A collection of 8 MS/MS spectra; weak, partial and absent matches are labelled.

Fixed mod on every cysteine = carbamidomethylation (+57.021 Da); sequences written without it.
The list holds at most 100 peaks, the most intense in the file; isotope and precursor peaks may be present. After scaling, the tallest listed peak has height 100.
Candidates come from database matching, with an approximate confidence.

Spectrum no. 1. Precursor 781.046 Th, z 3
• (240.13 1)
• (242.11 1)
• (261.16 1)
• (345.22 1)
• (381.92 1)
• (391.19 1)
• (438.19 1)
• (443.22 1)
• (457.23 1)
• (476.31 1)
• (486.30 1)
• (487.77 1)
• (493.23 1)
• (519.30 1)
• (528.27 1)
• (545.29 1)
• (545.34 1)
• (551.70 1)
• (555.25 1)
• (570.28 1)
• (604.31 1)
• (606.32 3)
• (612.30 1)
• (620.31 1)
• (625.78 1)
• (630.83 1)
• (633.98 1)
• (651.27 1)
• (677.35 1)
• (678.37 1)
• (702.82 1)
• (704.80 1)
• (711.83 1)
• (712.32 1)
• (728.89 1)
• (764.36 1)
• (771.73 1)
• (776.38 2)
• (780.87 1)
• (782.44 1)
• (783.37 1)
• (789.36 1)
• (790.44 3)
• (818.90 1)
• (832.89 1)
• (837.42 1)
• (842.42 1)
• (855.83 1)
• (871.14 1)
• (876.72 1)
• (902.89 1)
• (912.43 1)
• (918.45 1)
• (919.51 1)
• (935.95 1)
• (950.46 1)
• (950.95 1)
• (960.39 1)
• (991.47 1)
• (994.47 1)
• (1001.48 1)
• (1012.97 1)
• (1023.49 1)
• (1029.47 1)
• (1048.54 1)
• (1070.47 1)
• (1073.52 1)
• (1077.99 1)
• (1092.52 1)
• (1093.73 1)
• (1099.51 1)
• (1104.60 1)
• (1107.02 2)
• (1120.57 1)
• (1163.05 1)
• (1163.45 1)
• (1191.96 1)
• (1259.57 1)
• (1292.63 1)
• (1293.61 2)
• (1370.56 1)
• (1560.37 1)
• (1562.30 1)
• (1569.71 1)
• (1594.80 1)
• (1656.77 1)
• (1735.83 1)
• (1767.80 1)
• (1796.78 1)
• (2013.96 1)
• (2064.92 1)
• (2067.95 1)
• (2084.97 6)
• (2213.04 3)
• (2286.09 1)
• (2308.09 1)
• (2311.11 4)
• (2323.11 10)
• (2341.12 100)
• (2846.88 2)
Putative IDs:
1. KQADLEKEELAEELASSLSGR + a potassium ion in place of a proton (+37.956 Da) (site open) 0.90
Peak assignments: b2-NH3 (240.13) | b4 (443.22) | y5 (519.30) | b9^2+ (555.25) | y6 (606.32) | y7 (677.35) | b12-H2O^2+ (702.82) | b12^2+ (711.83) | y8 (790.44) | b14^2+ (832.89) | y10 (1048.54) | y20^2+ (1107.02) | b11 (1293.61) | y15 (1656.77) | b15 (1735.83) | y16-H2O (1767.80) | y18 (2013.96) | y19-NH3 (2067.95) | y19 (2084.97) | y20 (2213.04) | prec (2341.12)

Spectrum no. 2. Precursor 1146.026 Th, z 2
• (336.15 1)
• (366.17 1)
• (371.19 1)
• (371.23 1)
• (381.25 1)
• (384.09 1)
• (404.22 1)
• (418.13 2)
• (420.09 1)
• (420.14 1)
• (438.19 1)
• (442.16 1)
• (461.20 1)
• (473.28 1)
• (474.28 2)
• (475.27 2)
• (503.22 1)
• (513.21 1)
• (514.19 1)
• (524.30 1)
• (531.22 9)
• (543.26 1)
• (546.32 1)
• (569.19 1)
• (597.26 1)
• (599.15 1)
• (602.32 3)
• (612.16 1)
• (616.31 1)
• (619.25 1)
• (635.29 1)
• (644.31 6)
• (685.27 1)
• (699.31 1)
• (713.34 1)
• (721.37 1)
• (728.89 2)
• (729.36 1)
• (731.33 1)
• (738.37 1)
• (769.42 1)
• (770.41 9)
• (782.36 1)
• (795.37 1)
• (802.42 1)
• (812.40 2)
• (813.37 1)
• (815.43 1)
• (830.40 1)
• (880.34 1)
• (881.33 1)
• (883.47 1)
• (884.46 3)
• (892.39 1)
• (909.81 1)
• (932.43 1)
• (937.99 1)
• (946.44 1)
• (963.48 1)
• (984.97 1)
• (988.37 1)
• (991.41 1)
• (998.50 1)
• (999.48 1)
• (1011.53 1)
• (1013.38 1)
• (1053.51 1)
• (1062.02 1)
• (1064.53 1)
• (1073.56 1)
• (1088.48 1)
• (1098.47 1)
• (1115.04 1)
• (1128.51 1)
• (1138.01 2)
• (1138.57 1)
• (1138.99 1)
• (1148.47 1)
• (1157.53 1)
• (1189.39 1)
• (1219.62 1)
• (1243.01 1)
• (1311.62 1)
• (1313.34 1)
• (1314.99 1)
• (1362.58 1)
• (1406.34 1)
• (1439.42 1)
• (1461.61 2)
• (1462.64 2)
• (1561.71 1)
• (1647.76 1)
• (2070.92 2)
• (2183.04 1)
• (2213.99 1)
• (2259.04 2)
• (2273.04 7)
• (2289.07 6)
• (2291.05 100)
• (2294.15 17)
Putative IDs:
1. CQEILSVDCSTNNPAQAN(+0.98)LR 0.65
2. CQEILSVDCSTNNPAQ(+0.98)ANLR 0.20
Same sequence; the site is what is uncertain.
Peak assignments (first sequence): b3 (418.13) | a4 (503.22) | b4-H2O (513.21) | b4-NH3 (514.19) | b4 (531.22) | y5 (602.32) | a5 (616.31) | b5 (644.31) | b6-H2O (713.34) | b6 (731.33) | y7 (770.41) | b7-H2O (812.40) | b7-NH3 (813.37) | b7 (830.40) | y8 (884.46) | y9 (998.50) | y13 (1461.61) | y15 (1647.76)

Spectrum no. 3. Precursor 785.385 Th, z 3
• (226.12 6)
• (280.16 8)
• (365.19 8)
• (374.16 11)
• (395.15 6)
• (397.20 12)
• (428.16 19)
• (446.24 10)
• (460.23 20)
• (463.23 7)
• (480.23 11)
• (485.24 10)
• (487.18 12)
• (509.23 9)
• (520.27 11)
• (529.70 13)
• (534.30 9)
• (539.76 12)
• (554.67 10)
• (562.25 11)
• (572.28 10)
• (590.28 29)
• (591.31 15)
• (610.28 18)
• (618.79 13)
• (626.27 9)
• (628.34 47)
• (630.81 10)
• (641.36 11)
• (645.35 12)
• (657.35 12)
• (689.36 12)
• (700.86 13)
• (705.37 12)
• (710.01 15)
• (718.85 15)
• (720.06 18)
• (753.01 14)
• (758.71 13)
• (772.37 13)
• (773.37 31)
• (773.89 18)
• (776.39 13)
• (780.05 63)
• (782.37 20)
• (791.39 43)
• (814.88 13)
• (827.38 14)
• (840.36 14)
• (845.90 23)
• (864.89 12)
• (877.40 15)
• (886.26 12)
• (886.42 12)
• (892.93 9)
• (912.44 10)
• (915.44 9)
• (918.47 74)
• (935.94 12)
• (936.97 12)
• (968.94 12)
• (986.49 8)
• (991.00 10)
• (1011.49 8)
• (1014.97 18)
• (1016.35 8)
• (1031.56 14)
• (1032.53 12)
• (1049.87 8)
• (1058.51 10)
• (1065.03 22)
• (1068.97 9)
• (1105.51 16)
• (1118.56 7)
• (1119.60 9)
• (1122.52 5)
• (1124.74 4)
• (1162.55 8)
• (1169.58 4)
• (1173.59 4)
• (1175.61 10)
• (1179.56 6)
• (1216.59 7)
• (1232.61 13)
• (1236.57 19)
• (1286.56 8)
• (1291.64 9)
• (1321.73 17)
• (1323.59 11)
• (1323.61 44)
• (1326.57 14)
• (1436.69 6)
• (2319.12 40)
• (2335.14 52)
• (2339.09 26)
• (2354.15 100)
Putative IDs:
1. KDLYANNVLSGGT(-18.01)TM(+15.99)YPGIADR 0.45
2. KDLYANNVLSGGTT(-18.01)M(+15.99)YPGIADR 0.45
Same sequence; the site is what is uncertain.
Peak assignments (first sequence): b2-H2O (226.12) | b4 (520.27) | y11^2+ (590.28) | b5 (591.31) | y12-NH3^2+ (610.28) | y12^2+ (618.79) | y6 (628.34) | b6 (705.37) | y14^2+ (718.85) | b15-H2O^2+ (773.37) | b15^2+ (782.37) | y7 (791.39) | b17^2+ (912.44) | b8 (918.47) | b9 (1031.56) | y10-NH3 (1105.51) | y10 (1122.52) | b11 (1175.61) | y11 (1179.56) | b12 (1232.61) | y12 (1236.57) | y13 (1323.59) | y14 (1436.69) | prec (2354.15)

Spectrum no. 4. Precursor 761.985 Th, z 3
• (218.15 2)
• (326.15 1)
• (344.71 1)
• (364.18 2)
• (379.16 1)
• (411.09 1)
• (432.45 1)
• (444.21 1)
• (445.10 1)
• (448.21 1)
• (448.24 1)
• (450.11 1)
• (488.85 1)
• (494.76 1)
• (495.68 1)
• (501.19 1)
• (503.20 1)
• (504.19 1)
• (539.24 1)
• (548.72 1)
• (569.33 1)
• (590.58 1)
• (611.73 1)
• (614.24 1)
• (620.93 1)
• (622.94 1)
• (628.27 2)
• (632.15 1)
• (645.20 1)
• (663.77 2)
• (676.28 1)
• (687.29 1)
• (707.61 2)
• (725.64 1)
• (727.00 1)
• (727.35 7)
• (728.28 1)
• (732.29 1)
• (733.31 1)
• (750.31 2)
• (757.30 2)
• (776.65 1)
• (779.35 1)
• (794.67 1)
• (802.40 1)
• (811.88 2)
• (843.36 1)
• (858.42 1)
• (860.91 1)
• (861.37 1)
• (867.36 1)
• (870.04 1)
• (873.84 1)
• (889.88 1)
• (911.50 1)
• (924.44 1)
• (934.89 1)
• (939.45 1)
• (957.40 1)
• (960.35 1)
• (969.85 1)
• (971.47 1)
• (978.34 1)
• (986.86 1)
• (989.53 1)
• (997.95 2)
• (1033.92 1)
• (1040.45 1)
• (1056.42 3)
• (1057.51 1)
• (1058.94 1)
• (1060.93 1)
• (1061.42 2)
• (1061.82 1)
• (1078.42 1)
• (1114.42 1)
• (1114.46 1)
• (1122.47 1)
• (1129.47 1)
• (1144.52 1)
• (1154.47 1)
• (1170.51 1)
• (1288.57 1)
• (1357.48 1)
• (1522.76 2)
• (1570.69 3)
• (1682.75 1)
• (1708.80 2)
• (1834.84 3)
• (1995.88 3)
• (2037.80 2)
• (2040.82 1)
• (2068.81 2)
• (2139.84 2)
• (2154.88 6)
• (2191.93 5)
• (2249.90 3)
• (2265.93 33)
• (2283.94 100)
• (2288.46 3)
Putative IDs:
1. ECCHGDLLECADDRAELAK and a sodium ion in place of a proton (+21.982 Da), position not fixed by the fragments 0.40
Peak assignments: y2 (218.15) | b3 (450.11) | b9-H2O^2+ (548.72) | y14-H2O^2+ (811.88) | y8 (939.45) | y17^2+ (997.95) | b17^2+ (1033.92) | b18-NH3^2+ (1060.93) | b18-NH3^2+ iso1 (1061.42) | b9 (1114.42) | y10 (1170.51) | y16 (1834.84) | y18 (2154.88) | prec (2283.94)

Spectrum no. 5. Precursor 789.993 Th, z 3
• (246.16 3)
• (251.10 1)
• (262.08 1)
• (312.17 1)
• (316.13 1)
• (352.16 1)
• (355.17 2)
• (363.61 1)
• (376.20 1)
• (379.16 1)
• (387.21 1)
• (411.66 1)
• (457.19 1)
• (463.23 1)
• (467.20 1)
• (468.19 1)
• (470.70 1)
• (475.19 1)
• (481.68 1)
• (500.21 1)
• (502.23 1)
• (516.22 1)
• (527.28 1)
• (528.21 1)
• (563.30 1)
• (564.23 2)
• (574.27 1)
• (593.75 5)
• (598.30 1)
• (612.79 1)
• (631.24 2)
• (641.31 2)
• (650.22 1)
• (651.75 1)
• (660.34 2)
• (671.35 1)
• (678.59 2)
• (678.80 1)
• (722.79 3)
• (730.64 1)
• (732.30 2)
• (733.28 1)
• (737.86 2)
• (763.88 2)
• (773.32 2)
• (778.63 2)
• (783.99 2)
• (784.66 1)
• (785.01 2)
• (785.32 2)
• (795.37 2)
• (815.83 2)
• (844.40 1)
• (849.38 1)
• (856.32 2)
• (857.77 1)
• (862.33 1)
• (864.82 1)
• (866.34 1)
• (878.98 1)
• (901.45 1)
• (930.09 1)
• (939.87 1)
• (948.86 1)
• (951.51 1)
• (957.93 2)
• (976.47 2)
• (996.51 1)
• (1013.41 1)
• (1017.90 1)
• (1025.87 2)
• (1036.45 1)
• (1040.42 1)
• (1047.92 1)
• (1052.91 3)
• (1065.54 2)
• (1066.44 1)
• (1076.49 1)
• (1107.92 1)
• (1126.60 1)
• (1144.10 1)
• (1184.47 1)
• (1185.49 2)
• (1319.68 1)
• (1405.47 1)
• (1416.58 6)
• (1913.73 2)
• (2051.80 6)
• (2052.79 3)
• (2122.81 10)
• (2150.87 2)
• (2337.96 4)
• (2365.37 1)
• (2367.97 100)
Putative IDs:
1. AFVHWYVGEGMEEGEFSEAR with a calcium ion in place of two protons (+37.947 Da); the site is not settled 0.30
Peak assignments: y2 (246.16) | b9^2+ (564.23) | b12^2+ (722.79) | y13^2+ (733.28) | prec-H2O^3+ (783.99) | y7 (795.37) | b14^2+ (815.83) | y16-NH3^2+ (948.86) | b18-H2O^2+ (1052.91) | y18-H2O^2+ (1066.44) | b10 (1184.47) | y16 (1913.73) | b18 (2122.81) | prec (2367.97)

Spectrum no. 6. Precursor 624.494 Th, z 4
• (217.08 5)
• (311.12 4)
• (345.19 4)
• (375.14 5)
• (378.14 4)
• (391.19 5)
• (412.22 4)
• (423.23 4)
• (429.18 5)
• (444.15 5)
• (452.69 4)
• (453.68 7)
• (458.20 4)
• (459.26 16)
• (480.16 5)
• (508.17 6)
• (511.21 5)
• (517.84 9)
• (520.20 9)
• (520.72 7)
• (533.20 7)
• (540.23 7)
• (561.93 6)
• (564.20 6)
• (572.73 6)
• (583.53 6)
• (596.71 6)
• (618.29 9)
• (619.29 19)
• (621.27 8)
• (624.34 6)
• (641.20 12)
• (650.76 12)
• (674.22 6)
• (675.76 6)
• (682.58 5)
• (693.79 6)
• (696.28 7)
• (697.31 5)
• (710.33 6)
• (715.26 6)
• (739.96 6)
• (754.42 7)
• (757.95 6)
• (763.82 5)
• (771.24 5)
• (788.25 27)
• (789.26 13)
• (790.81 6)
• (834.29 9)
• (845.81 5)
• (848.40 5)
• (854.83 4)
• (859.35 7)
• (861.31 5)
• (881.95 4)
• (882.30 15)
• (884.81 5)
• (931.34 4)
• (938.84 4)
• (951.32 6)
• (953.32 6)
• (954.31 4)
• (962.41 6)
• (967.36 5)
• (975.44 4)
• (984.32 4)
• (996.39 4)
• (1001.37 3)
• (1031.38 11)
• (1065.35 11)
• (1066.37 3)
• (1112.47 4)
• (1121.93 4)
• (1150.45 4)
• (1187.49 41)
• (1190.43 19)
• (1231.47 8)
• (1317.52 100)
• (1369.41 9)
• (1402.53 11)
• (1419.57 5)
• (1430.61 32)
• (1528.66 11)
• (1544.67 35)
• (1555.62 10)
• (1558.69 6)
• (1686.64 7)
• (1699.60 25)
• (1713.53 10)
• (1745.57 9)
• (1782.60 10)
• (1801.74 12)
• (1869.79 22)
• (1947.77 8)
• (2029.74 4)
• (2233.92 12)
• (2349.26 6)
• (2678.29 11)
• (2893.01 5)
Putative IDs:
1. DM(+15.99)HGDSEYNIMFGPDICGPGTK, carrying a calcium ion in place of two protons (+37.947 Da) at an undetermined site 0.40
Peak assignments: y5 (459.26) | y10-H2O^2+ (511.21) | y6 (619.29) | b6-H2O (641.20) | y14-H2O^2+ (763.82) | b7 (788.25) | b15^2+ (882.30) | b16^2+ (938.84) | b8 (951.32) | b9 (1065.35) | y12 (1317.52) | y13 (1430.61) | y14 (1544.67) | b15-CH4SO (1699.60) | b15-H2O (1745.57) | b18-CH4SO (2029.74)

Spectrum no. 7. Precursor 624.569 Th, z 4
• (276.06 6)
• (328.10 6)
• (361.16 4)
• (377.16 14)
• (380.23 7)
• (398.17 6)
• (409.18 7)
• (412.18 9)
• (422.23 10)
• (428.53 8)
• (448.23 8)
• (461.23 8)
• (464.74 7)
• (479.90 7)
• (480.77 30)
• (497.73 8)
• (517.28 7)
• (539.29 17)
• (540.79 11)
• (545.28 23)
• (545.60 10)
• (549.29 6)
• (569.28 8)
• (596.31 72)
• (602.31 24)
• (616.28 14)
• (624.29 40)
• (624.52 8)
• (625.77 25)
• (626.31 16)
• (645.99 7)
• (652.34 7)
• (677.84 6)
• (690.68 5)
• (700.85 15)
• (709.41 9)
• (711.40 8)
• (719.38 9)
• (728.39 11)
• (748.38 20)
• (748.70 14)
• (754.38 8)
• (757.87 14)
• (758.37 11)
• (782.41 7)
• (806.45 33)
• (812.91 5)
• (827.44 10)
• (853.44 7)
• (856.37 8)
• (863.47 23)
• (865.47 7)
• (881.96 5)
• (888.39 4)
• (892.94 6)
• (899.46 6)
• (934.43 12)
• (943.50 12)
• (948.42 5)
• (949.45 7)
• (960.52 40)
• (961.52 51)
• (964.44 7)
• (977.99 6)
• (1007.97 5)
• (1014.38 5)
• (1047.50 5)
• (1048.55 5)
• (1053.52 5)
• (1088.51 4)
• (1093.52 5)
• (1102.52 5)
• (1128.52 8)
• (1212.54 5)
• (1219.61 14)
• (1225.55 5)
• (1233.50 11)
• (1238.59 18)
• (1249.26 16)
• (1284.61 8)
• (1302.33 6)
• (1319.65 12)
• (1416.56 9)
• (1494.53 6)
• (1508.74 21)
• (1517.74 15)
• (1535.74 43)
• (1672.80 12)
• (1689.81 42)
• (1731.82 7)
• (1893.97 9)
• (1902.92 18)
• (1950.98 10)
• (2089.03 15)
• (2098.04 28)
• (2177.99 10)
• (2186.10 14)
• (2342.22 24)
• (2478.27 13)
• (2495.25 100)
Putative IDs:
1. GPVGPHGPPGKDGTSGHPGPIGPP(+15.99)GPR 0.65
Peak assignments: int. PPGK (380.23) | y14^3+ (448.23) | y10^2+ (480.77) | a6 (517.28) | y5 (539.29) | y11-NH3^2+ (540.79) | b6 (545.28) | y11^2+ (549.29) | y12-NH3^2+ (569.28) | y6 (596.31) | b7 (602.31) | y7 (709.41) | y16^2+ (757.87) | y8 (806.45) | y17-H2O^2+ (812.91) | b10 (853.44) | y9 (863.47) | y10-NH3 (943.50) | y10 (960.52) | y26^2+ (1219.61) | b17-H2O (1517.74) | b17 (1535.74) | b19-NH3 (1672.80) | b19 (1689.81) | y20 (1893.97) | y21 (1950.98) | prec (2495.25)

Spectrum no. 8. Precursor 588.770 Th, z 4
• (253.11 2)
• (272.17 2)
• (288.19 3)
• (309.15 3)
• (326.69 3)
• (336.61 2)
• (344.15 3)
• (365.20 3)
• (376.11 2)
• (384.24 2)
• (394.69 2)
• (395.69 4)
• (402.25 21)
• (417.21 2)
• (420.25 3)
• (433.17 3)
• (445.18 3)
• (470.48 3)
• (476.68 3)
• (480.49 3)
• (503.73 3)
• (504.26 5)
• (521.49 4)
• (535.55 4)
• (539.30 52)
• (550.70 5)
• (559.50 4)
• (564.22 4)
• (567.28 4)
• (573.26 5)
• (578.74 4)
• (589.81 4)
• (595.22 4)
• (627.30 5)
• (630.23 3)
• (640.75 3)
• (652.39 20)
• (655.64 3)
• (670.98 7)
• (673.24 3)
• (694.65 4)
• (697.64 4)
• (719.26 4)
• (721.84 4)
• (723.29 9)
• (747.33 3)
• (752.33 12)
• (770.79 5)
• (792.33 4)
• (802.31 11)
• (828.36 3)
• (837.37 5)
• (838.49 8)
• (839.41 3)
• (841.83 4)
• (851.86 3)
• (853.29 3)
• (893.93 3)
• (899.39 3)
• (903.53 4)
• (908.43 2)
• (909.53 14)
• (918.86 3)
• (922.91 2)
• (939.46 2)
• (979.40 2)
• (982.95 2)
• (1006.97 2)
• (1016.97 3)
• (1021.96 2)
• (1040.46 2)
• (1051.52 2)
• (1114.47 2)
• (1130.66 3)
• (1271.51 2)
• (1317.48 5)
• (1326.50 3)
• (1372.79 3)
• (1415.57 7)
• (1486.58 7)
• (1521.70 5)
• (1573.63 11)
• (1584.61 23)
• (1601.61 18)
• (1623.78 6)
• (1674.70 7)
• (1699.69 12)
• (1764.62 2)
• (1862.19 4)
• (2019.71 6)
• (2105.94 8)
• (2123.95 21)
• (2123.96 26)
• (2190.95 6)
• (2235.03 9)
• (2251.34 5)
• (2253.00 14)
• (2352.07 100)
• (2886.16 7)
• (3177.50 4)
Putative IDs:
1. VEDMAELTCLNEASVLHNLR + a calcium ion in place of two protons (+37.947 Da) (site open) 0.90
Peak assignments: b3 (344.15) | y3-H2O (384.24) | y3 (402.25) | y4 (539.30) | y5 (652.39) | y7 (838.49) | y14^2+ (839.41) | y8 (909.53) | y16^2+ (939.46) | b14-NH3 (1584.61) | b14 (1601.61) | y18-H2O (2105.94) | y18 (2123.95) | y19 (2253.00) | prec (2352.07)

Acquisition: The origin of the sample is Mus musculus. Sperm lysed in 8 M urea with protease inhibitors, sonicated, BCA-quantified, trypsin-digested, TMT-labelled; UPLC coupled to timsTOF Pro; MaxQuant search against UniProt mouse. Enzyme used for proteolysis: trypsin. What were the spectra measured on? timsTOF Pro. Peaks come from MaxQuant's processed lists, in which most multiply charged fragments are given as 1+.